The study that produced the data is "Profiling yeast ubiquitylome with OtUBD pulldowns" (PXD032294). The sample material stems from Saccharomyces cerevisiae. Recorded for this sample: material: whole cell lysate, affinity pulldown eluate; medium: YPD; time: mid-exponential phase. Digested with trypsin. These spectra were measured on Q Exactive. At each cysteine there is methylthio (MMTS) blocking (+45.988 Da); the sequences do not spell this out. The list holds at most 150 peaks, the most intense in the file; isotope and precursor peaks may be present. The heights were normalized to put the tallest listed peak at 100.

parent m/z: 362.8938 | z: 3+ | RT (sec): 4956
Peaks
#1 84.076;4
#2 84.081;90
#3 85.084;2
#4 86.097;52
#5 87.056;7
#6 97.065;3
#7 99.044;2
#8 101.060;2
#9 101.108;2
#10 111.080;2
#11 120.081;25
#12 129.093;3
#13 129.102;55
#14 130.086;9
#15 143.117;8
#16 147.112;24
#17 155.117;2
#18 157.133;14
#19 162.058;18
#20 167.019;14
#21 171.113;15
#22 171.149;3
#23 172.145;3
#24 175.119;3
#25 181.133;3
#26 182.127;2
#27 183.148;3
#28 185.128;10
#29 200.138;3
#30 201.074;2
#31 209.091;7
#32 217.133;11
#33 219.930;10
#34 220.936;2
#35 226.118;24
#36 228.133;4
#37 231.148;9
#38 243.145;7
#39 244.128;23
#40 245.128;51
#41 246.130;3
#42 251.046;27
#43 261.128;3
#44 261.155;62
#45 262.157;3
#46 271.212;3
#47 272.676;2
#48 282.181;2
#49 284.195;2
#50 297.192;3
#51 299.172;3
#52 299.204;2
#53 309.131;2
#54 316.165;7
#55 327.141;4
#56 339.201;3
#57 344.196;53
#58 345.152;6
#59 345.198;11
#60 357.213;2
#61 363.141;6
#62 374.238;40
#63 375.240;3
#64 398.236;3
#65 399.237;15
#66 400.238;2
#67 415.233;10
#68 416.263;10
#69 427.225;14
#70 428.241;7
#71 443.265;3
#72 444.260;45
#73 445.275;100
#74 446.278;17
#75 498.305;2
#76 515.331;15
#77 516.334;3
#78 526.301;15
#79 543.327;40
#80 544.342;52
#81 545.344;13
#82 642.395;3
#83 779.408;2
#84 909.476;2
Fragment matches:
mz,ion
445.275,y4
84.081,immonium K-NH3
261.155,y2
129.102,y1-H2O
344.196,internal PFV
86.097,immonium L/I
544.342,y5
245.128,internal PF
444.260,b4
543.327,b5
374.238,y3
120.081,immonium F
147.112,y1
244.128,y2-NH3
446.278,y4 iso1
171.113,internal VA
526.301,b5-NH3
515.331,a5
157.133,internal AL-CO
545.344,y5 iso1
345.198,internal PFV iso1
217.133,internal PF-CO
185.128,internal AL
416.263,a4
415.233,internal APFV
130.086,y1-NH3
143.117,internal VA-CO
316.165,internal APF
87.056,immonium N
243.145,y2-H2O
228.133,internal LN
246.130,internal PF iso1
200.138,b2
262.157,y2 iso1
375.240,y3 iso1
398.236,internal VALN
443.265,internal PFVV
516.334,a5 iso1
642.395,b6
297.192,b3
172.145,a2
299.172,internal ALN
182.127,b2-H2O
357.213,precursor-NH3+++
284.195,internal VAL
85.084,immonium K-NH3 iso1
272.676,y5++
101.108,a1
Candidates:
1. KAPFVVALNK [0.99]
Elemental formula: C52H87N13O12
Calculated mass: 1085.6597 Da
Explained intensity: 81%
Backbone bonds with an ion: 8 of 9
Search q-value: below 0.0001
Protein: Eukaryotic translation initiation factor 5B (FUN12, P39730)
Observed mass: 1085.660 Da
Residues the ladder does not order: K1-A2